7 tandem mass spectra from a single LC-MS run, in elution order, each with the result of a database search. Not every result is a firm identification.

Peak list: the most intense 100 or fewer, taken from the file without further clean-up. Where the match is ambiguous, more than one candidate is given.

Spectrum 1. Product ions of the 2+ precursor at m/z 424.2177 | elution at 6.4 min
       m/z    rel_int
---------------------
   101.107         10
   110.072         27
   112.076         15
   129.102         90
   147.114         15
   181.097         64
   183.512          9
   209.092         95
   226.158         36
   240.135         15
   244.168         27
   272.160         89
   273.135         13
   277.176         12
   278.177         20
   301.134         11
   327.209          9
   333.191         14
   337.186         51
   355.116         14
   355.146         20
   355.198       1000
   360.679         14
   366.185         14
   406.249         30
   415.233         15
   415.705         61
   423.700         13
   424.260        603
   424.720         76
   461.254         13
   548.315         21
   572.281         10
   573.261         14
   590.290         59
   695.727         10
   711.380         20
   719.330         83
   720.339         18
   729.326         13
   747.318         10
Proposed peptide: KEEQASR
Match confidence: very likely, 90%
Not ruled out: n/a
Backbone bonds with an ion: 4 of 6; Taxon: Akkermansia muciniphila
Fragment matches:
* 101.11 = a1+
* 240.14 = b2-H2O+
* 333.19 = y3+
* 415.71 = prec-NH3++
* 461.25 = y4+
* 572.28 = y5-H2O+
* 573.26 = y5-NH3+
* 590.29 = y5+
* 719.33 = y6+
* 720.34 = y6+ isotope

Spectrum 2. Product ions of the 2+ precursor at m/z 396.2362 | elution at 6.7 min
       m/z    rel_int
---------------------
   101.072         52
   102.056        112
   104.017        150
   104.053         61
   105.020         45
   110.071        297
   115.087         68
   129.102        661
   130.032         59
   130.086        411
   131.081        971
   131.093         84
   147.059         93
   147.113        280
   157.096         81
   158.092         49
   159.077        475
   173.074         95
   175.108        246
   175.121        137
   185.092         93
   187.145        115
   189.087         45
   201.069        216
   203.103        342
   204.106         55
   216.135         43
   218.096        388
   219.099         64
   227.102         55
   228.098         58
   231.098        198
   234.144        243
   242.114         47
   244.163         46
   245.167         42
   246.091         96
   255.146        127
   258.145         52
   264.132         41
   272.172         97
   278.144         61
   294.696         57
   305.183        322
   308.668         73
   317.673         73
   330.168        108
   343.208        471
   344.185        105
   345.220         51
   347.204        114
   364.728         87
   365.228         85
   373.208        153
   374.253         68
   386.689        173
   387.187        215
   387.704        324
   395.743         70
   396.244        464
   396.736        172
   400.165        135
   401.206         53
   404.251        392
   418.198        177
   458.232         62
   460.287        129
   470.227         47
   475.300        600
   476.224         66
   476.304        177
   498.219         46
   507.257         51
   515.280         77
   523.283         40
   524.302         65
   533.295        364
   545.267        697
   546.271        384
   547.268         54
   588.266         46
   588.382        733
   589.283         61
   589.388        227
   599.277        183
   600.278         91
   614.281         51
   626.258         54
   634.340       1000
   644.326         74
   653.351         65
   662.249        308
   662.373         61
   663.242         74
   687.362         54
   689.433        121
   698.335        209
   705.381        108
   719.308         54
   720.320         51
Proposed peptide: unidentified

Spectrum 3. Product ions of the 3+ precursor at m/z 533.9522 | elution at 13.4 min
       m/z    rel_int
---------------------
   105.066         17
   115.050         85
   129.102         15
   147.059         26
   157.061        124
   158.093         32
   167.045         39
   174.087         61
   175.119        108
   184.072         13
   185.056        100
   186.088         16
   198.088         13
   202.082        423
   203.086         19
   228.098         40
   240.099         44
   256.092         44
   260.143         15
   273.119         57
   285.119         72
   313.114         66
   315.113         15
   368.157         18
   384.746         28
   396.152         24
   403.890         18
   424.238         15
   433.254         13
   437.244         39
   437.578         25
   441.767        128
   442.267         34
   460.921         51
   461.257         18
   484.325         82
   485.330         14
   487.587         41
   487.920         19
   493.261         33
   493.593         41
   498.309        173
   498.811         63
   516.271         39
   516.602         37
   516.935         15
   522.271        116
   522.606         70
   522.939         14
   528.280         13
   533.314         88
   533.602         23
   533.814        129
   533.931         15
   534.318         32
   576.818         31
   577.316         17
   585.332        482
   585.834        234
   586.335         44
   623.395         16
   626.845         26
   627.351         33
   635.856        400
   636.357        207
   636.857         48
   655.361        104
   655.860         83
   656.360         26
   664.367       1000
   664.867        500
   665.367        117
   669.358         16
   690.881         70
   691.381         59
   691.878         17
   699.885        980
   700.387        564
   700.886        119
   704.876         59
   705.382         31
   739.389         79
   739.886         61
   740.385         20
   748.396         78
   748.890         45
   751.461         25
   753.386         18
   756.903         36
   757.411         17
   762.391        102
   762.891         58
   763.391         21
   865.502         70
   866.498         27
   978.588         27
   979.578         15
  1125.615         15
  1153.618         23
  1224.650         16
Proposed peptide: unassigned

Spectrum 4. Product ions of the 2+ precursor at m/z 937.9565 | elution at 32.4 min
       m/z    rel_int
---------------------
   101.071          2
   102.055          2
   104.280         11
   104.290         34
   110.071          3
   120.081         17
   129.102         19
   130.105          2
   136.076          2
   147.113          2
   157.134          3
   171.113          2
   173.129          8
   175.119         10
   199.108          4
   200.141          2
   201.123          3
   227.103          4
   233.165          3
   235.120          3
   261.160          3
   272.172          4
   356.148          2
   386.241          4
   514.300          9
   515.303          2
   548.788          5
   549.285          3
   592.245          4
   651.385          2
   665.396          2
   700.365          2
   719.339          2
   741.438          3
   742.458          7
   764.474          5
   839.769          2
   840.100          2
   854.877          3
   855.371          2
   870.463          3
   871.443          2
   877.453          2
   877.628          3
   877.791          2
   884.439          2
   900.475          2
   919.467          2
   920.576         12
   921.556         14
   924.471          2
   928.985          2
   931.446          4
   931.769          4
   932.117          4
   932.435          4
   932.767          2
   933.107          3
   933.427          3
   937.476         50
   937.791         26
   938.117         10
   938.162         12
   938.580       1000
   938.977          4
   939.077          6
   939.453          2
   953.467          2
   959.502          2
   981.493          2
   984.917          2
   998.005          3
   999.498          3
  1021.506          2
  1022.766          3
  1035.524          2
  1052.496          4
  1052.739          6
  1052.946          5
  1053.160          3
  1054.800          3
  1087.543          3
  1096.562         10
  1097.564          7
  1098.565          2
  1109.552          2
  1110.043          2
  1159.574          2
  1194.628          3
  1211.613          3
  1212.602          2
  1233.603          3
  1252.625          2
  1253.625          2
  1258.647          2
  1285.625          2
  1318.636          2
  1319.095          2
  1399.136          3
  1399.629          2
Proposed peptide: no confident match

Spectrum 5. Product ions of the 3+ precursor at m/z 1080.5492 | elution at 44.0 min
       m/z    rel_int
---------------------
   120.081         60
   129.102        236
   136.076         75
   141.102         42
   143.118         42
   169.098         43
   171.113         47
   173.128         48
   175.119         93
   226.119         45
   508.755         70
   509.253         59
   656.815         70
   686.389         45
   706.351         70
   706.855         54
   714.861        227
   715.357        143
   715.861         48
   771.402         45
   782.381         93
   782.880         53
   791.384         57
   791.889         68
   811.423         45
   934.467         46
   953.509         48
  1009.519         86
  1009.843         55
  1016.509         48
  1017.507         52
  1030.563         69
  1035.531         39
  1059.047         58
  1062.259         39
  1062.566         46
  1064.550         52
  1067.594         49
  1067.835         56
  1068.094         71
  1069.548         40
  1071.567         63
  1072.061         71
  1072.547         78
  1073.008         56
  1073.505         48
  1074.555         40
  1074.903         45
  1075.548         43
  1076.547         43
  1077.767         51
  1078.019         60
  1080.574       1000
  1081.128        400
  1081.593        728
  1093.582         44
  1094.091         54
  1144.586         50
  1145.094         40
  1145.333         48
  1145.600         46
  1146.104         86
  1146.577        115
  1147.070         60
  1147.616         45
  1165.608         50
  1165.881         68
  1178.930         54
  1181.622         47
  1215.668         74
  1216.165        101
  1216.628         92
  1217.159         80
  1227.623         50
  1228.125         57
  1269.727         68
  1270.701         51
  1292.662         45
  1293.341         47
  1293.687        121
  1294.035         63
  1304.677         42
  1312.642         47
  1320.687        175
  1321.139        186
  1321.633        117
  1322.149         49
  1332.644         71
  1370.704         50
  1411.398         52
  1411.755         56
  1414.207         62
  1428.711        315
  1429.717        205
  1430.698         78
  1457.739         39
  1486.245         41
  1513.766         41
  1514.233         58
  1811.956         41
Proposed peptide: unidentified

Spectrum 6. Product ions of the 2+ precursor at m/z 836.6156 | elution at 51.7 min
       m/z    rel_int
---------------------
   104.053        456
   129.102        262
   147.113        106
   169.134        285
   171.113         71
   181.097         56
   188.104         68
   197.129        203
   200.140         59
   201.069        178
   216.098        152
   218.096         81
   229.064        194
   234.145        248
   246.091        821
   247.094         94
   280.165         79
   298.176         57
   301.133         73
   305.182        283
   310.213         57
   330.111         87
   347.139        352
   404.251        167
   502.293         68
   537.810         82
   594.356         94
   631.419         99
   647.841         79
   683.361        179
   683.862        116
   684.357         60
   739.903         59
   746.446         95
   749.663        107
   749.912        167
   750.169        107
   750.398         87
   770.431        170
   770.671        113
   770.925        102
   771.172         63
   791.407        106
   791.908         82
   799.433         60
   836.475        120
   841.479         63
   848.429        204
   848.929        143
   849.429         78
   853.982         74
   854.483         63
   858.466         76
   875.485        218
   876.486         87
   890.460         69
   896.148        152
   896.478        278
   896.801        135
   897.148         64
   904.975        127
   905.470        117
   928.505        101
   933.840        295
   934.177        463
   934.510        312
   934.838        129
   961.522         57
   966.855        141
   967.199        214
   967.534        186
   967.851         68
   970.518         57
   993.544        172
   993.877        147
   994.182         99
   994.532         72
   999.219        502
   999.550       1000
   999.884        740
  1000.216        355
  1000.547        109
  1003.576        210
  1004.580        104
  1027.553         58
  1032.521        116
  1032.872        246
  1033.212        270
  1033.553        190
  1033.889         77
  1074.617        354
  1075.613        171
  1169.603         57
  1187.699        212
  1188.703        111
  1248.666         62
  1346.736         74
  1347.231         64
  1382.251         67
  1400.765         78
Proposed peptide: no reliable match
Some peaks fit a peptide that may have been co-isolated: MNTPVLNDNLRAATEALCNLLAKEDKVVASK/4 at m/z 836.20, with y1+ 147.11, y2+ 234.15, b2+ 246.09, y3+ 305.18, b3+ 347.14, y4+ 404.25, y8+ 875.49, y9+ 1003.58, y10+ 1074.62, y11+ 1187.70

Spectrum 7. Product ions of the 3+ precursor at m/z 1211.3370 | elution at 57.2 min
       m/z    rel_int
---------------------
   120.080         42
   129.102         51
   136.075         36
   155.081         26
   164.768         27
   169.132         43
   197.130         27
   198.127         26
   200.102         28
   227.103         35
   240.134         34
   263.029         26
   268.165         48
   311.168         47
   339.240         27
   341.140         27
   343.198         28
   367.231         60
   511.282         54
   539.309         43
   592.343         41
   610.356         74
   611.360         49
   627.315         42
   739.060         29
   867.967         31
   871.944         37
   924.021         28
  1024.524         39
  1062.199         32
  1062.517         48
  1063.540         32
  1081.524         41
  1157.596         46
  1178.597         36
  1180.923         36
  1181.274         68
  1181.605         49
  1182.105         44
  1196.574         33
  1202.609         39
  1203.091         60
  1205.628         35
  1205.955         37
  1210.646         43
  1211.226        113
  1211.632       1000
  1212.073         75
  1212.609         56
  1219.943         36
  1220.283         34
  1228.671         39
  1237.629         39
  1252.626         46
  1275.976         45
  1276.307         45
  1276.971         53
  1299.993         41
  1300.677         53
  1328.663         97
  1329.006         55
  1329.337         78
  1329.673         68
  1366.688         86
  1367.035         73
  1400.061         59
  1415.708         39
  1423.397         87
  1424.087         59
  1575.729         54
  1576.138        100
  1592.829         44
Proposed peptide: no confident match

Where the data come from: Species of origin: Akkermansia muciniphila ATCC BAA-835. Sample conditions: strain: MucT (ATCC BAA-835); material: cells; medium: basal medium; treatment: vehicle control; time: 12 h. Proteolysis: trypsin. Spectra from Orbitrap Exploris 480, fragmentation method HCD.